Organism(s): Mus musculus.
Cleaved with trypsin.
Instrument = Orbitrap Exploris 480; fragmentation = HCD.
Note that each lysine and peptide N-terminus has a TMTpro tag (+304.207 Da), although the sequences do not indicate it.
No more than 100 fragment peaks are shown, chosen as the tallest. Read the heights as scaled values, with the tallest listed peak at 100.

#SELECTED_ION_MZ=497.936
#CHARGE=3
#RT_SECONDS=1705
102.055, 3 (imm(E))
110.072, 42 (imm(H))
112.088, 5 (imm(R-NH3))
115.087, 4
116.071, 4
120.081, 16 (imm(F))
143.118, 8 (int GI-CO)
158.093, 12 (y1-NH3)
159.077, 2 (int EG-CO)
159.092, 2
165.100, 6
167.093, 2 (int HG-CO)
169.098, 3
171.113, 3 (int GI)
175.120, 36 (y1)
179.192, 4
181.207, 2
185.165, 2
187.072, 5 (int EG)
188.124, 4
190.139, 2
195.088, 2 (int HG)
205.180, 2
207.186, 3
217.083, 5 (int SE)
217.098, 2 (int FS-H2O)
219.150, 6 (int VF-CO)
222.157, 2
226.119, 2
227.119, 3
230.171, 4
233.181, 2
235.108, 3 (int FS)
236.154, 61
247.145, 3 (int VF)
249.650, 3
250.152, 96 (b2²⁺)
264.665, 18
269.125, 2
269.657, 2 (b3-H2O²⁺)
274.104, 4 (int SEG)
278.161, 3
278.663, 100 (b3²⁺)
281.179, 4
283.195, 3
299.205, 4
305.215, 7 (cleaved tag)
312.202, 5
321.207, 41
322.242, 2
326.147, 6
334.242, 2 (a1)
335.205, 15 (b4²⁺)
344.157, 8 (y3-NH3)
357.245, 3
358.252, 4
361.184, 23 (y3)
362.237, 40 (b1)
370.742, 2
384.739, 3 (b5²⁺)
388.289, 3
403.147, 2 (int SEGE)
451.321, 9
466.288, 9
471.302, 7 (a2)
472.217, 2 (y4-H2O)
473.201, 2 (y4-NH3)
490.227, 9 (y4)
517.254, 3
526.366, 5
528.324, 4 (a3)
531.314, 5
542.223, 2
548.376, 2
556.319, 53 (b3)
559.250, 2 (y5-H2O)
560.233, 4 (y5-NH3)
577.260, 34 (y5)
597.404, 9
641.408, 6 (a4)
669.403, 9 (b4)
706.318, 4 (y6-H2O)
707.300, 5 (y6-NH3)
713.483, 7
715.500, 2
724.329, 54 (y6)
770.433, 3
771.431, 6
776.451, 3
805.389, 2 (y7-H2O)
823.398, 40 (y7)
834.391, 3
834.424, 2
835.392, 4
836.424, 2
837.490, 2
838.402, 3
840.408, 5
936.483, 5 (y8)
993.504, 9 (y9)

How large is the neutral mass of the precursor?
Neutral mass = 3 × (m/z − 1.00728) = 1490.786 Da.

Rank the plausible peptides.
GHGIVFSEGER
How sure: firm, 99%

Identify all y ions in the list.
y1, y3, y4, y5, y6, y7, y8 and y9.